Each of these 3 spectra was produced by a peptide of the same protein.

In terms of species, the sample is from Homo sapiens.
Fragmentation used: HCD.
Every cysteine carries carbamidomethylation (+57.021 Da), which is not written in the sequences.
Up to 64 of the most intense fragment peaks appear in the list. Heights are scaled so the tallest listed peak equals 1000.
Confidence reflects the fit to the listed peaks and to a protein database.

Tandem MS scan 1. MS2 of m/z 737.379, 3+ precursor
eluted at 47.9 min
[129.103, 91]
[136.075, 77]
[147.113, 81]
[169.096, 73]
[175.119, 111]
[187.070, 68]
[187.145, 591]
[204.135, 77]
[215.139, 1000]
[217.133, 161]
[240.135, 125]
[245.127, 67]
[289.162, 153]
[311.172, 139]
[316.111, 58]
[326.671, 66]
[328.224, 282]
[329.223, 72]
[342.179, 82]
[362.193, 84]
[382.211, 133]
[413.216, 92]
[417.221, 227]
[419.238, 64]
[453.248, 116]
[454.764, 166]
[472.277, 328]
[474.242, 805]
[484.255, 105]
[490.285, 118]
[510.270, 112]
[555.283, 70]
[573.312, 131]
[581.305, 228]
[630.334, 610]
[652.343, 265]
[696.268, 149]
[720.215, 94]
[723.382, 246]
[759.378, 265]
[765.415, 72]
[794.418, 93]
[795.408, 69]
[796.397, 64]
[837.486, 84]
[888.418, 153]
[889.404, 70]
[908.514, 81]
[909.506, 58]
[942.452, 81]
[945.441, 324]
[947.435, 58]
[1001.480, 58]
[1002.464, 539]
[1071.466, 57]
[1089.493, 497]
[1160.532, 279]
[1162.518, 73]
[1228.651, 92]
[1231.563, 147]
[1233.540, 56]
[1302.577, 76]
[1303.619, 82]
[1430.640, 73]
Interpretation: TLLPAAAAAGAAAASGGEEGVGGAGGR
ID confidence: 0.99
Alternative assignments: -
Peak annotations: internal PA 169.10, y1+ 175.12, internal GE 187.07, a2+ 187.15, b2+ 215.14, internal PAA 240.14, y3+ 289.16, internal PAAA 311.17, b3+ 328.22, internal PAAAA 382.21, y5+ 417.22, internal PAAAAA 453.25, y6+ 474.24, y7+ 573.31, y8+ 630.33, y9+ 759.38, b10+ 837.49, y10+ 888.42, b11+ 908.51, y11+ 945.44, y12+ 1002.46, y13+ 1089.49, y14+ 1160.53, y15+ 1231.56

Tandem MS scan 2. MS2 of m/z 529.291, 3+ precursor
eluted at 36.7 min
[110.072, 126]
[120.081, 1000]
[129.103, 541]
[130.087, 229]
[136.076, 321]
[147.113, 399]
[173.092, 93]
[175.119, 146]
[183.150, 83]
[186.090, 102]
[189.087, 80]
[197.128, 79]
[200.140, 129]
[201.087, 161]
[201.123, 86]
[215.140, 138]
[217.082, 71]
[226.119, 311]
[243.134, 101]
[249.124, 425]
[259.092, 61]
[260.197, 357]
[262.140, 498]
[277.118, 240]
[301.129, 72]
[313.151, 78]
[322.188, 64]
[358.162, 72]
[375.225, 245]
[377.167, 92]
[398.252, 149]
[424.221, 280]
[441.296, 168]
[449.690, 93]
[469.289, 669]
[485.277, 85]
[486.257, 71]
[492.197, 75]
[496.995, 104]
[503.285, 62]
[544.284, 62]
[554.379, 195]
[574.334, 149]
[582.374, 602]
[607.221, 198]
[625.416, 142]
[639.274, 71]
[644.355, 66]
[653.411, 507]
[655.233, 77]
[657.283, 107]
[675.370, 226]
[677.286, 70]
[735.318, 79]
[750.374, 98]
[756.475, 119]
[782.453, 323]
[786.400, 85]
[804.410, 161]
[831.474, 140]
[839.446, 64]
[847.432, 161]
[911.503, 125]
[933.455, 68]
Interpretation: RIQALAEETAQN(+0.98)LK
ID confidence: 0.98
Alternative assignments: -
Peak annotations: y1-H2O+ 129.10, y1-NH3+ 130.09, y1+ 147.11, y2+ 260.20, y3+ 375.23, b3+ 398.25, a4+ 441.30, b4+ 469.29, y4-NH3+ 486.26, y4+ 503.29, a5+ 554.38, b5+ 582.37, a6+ 625.42, b6+ 653.41, y6+ 675.37, b7+ 782.45, y7-H2O+ 786.40, y7+ 804.41, b8+ 911.50, y8+ 933.46

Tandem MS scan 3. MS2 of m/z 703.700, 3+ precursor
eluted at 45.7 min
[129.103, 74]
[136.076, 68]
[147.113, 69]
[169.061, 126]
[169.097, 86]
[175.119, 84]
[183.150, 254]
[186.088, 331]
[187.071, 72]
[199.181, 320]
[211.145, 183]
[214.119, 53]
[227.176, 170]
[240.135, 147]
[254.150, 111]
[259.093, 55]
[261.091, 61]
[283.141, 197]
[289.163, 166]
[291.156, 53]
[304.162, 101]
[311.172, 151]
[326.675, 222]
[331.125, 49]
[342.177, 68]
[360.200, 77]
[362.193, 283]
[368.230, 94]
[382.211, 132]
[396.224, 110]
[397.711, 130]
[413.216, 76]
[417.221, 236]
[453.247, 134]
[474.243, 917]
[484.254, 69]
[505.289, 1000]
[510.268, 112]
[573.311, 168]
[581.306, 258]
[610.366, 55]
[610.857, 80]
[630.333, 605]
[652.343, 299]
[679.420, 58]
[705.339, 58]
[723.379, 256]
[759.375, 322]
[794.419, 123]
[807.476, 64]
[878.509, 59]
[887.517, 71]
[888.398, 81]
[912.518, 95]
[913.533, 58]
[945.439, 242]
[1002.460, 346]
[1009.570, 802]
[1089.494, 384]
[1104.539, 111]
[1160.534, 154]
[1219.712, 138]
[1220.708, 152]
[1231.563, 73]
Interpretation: LLPAAAAAGAAAASGGEEGVGGAGGR
ID confidence: 0.99
Alternative assignments: -
Peak annotations: y1+ 175.12, internal GGA 186.09, a2+ 199.18, internal AAA 214.12, b2+ 227.18, internal PAA 240.14, y3+ 289.16, internal PAAA 311.17, internal SGGE 331.13, y4+ 360.20, internal PAAAA 382.21, y5+ 417.22, internal PAAAAA 453.25, y6+ 474.24, y7+ 573.31, y8+ 630.33, b8+ 679.42, y9+ 759.38, b10+ 807.48, b11+ 878.51, y11+ 945.44, y12+ 1002.46, y13+ 1089.49, y14+ 1160.53, y15+ 1231.56

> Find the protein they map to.
Exocyst complex component 8 (EXOC8, Q8IYI6).

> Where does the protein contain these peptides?
RIQALAEETAQNLK (47-60), TLLPAAAAAGAAAASGGEEGVGGAGGR (104-130), LLPAAAAAGAAAASGGEEGVGGAGGR (105-130).

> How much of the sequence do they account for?
They account for 41 of the protein's 725 residues (6%).